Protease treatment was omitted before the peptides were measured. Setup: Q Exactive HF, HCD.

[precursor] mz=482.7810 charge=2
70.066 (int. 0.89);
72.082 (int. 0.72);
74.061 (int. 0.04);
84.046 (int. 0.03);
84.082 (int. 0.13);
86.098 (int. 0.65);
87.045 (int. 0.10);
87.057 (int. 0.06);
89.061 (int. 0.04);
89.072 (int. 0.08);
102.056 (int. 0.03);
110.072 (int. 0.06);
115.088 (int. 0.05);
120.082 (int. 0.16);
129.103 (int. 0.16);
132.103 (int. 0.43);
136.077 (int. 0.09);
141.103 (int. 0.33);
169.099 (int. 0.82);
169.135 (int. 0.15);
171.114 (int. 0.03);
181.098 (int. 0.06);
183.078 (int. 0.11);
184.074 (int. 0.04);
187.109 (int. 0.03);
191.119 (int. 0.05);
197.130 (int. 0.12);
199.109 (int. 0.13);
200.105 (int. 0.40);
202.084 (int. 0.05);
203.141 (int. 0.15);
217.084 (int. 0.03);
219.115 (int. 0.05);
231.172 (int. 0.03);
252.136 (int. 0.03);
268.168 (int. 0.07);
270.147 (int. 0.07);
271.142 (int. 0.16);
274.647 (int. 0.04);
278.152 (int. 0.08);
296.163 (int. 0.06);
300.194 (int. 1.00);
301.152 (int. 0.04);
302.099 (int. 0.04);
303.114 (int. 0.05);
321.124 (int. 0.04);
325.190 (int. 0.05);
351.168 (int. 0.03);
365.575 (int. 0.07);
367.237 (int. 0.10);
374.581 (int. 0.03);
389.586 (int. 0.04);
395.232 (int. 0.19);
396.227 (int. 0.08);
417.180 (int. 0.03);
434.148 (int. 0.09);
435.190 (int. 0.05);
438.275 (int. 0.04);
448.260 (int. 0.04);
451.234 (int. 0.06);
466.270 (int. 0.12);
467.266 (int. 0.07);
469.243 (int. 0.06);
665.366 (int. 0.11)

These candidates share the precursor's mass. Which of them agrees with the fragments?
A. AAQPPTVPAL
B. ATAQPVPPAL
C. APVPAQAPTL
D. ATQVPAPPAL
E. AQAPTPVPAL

Best fit: E
Ion types: b and y; matched: 5 for A, 5 for B, 3 for C, 5 for D and 7 for E.

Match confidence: 99%
Peak assignments: 70.066 is immonium P, 72.082 is immonium V, 74.061 is immonium T, 84.046 is immonium Q-NH3, 86.098 is immonium L/I, 132.103 is y1, 141.103 is internal-AP-CO, 169.099 is internal-AP, 169.135 is internal-PV-CO, 171.114 is internal-PT-CO, 181.098 is internal-PT-H2O, 183.078 is b2-NH3, 197.130 is internal-PV, 199.109 is internal-PT, 200.105 is b2, 203.141 is y2, 252.136 is internal-APT-H2O, 268.168 is internal-VPA, 270.147 is internal-APT, 271.142 is b3, 278.152 is internal-PTP-H2O, 296.163 is internal-PTP, 300.194 is y3, 351.168 is b4-NH3, 395.232 is internal-PTPV, 451.234 is b5-H2O, 469.243 is b5, 665.366 is b7